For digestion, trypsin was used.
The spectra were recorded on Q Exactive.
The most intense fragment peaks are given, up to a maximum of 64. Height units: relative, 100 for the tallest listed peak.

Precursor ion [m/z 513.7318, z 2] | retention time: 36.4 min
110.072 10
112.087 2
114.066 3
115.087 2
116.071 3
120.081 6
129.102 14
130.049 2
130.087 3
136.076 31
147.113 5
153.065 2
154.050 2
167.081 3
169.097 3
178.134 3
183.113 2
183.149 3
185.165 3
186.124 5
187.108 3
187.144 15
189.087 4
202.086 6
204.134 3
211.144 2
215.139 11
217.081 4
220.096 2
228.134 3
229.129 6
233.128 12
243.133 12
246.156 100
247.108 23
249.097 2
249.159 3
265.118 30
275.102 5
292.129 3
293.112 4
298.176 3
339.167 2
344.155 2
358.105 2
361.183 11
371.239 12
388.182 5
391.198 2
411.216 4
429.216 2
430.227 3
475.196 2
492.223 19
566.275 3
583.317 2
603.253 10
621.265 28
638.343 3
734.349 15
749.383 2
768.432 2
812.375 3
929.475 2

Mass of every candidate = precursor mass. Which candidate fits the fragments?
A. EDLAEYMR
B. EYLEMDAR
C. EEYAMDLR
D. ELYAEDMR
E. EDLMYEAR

EYLEMDAR, option B.

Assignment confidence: firm, 99%
Labelled peaks: 246.156 [y2] | 361.183 [y3] | 492.223 [y4] | 621.265 [y5] | 734.349 [y6] | 293.112 [b2] | 229.129 [y2-NH3] | 344.155 [y3-NH3] | 475.196 [y4-NH3] | 603.253 [y5-H2O] | 275.102 [b2-H2O] | 388.182 [b3-H2O] | 265.118 [a2] | 215.139 [internal-LE-CO] | 243.133 [internal-LE] | 112.087 [immonium R-NH3] | 136.076 [immonium Y]